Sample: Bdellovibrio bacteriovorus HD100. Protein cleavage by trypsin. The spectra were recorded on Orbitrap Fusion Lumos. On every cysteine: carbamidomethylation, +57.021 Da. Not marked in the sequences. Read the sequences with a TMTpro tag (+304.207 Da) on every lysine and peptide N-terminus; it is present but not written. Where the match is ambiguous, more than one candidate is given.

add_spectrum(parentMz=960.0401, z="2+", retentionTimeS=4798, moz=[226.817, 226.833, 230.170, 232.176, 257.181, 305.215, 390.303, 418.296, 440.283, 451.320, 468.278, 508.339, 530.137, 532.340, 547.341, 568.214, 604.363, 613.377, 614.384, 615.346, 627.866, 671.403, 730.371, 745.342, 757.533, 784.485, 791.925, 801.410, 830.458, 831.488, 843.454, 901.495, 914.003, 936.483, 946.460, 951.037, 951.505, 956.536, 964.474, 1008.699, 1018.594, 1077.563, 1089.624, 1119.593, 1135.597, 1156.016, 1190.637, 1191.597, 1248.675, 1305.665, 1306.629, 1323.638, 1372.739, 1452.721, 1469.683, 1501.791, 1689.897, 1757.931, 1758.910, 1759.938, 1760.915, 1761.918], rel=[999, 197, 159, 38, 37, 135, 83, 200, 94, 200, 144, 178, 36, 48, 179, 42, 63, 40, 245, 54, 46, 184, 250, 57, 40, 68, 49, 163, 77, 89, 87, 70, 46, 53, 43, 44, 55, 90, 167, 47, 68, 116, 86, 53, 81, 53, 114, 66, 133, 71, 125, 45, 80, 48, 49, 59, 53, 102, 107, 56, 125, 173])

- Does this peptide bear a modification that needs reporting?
  No, nothing to report.

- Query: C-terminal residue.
  Lysine, K.

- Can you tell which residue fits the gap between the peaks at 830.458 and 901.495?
  Spacing 71.037 -> alanine (A), residue mass 71.037.

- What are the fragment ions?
  y1 +K (451.320) | y2 +G (508.339) | y3 +Y (671.403) | y4 +L (784.485) | y6 +SF (1018.594) | y7 +A (1089.624) | y10 +GPE (1372.739) | y11 +E (1501.791) | b1 +L (418.296) | b2 +E (547.341) | b3 +G (604.363) | b5 +PE (830.458) | b6 +A (901.495) | b8 +SF (1135.597) | b9 +L (1248.675) | a1 (390.303) | precursor-H2O(2+) (951.037) | tag ion (305.215)

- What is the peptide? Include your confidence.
  LEGPEASFLYGK (prob. 0.99)
Likely also present: YFDAYLNDYK (2+), giving y2 (614.384) | b2 (615.346) | b3 (730.371) | b4 (801.410) | y4 (843.454) | y5 (956.536) | b5 (964.474) | b6 (1077.563) | y6 (1119.593) | y7 (1190.637) | b7 (1191.597) | y8 (1305.665) | b8 (1306.629) | b9 (1469.683)